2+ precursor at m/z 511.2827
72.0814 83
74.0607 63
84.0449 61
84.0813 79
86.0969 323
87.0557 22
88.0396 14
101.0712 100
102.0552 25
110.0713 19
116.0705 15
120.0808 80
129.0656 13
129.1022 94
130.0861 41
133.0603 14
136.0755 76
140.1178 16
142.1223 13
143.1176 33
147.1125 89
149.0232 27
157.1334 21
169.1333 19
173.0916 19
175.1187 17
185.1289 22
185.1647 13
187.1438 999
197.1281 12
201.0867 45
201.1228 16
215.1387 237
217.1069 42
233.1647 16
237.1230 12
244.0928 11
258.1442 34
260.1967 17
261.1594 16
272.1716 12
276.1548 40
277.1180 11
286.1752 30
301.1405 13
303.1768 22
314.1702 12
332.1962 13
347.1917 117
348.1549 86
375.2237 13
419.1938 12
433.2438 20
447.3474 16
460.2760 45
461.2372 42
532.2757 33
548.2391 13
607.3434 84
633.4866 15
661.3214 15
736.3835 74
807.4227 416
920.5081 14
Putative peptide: TLAEFIAEK, probability 99%
Modified residues: none
Error: +1.6 ppm
Intensity explained: 81%
Backbone bonds with an ion: 8 of 8
Precursor neutral mass: 1020.551 Da
Order not shown by the fragments: none
Annotation:
74.0607  a1
84.0449  imm. E-H2O
84.0813  imm. K-NH3
86.0969  imm. L/I
102.0552  imm. E
120.0808  imm. F
129.1022  y1-H2O
130.0861  y1-NH3
147.1125  y1
157.1334  int(LA-CO)
173.0916  int(AE-CO)
185.1289  int(LA)
187.1438  a2
197.1281  b2-H2O
201.0867  int(AE)
215.1387  b2
233.1647  int(FI-CO)
258.1442  y2-H2O
261.1594  int(FI)
276.1548  y2
277.1180  int(EF)
286.1752  b3
314.1702  int(LAE)
332.1962  int(FIA)
347.1917  y3
348.1549  int(AEF)
460.2760  y4
461.2372  int(LAEF)
607.3434  y5
736.3835  y6
807.4227  y7
920.5081  y8

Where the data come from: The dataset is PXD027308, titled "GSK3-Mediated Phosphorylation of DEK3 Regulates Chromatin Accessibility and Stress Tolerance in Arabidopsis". The biological source of the sample is Arabidopsis thaliana. Recorded for this sample: material: seedling nuclei; time: 10 days old; genotype: DEK3 T313D-GFP (phospho-mimic); treatment: GFP immunoprecipitation; extract: anti-GFP pull-down of cross-linked nuclear extract. The protease here was trypsin. The fragmentation method was HCD, and the measurements were made on Q Exactive.